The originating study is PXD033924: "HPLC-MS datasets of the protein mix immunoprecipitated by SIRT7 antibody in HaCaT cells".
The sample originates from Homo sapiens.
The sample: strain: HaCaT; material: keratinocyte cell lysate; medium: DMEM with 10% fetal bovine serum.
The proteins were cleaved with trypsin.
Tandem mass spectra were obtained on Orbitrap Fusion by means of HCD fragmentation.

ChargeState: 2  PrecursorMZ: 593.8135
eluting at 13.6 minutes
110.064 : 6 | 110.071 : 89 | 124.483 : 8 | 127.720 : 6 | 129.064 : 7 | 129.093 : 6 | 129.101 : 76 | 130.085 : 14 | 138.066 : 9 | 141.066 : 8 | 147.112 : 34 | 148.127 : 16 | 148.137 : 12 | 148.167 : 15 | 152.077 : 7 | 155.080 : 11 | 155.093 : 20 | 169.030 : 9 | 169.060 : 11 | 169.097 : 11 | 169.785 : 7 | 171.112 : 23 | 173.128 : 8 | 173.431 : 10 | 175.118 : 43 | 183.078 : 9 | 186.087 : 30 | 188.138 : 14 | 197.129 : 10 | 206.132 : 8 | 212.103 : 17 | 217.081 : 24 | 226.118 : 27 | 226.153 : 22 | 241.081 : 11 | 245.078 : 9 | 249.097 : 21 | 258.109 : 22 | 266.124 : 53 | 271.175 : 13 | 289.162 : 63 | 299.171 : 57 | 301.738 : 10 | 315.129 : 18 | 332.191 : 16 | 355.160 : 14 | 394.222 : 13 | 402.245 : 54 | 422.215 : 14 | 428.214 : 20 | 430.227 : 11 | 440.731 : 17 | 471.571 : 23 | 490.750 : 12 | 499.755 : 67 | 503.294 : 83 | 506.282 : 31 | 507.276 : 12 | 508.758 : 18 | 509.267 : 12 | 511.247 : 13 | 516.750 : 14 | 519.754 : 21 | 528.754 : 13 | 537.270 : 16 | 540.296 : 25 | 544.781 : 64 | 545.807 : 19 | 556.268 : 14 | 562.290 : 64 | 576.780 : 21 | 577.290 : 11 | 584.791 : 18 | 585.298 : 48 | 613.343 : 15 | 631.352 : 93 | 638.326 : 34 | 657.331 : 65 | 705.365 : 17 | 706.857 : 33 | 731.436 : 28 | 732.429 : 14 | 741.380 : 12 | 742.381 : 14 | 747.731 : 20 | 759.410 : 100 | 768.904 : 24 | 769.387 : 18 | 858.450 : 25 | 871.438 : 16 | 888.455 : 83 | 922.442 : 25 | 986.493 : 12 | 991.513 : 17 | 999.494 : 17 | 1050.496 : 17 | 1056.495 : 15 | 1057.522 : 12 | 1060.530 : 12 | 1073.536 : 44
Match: LGQEQQTLNR, secure
Monoisotopic mass: 1185.6102 Da | Mass error: +1.9 ppm | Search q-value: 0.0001 | From protein: Cingulin (CGN, Q9P2M7) | Protein positions: 812-821 | Taxon: Homo sapiens
Matched peaks:
171.112 → b2
175.118 → y1
271.175 → a3
289.162 → y2
299.171 → b3
315.129 → internal GQE
402.245 → y3
428.214 → b4
499.755 → y8-H2O++
503.294 → y4
508.758 → y8++
528.754 → y9-NH3++
537.270 → y9++
556.268 → b5
585.298 → precursor-NH3++
613.343 → y5-H2O
631.352 → y5
742.381 → y6-NH3
759.410 → y6
888.455 → y7
1073.536 → y9